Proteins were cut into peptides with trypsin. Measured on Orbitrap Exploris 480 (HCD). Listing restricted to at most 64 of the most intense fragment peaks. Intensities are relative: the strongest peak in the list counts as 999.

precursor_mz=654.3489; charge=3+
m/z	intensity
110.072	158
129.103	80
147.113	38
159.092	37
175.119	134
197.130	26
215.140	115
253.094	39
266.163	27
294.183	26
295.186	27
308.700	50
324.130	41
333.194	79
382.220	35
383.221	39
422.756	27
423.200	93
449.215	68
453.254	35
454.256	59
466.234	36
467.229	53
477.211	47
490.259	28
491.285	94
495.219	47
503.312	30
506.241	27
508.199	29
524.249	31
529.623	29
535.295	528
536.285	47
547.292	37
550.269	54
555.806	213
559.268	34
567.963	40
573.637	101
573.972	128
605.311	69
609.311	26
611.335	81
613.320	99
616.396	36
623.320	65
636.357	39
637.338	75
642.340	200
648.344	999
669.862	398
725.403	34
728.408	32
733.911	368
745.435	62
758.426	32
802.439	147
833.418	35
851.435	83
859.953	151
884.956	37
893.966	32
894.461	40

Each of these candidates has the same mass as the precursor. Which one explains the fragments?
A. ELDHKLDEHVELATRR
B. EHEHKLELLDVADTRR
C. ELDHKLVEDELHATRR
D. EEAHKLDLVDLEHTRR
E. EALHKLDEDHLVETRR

Choice A, ELDHKLDEHVELATRR.

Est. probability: 0.99
Peak annotations:
y1: 175.119
y4: 503.312
y5: 616.396
y5++: 308.700
y6: 745.435
y7++: 422.756
y8++: 491.285
y9++: 555.806
y10++: 613.320
y11++: 669.862
y12++: 733.911
y13++: 802.439
y13+++: 535.295
y14++: 859.953
y14+++: 573.637
y15+++: 611.335
b4: 495.219
b5: 623.320
b7: 851.435
b9++: 559.268
b15++: 893.966
y6-NH3: 728.408
y9-NH3++: 547.292
y12-NH3++: 725.403
b4-H2O: 477.211
b5-H2O: 605.311
b7-H2O: 833.418
b9-H2O++: 550.269
b15-H2O++: 884.956
a2: 215.140
a4: 467.229
p-H2O+++: 648.344
DH internal: 253.094
HK internal: 266.163
H immonium: 110.072
y14+++ iso1: 573.972
b15++ iso1: 894.461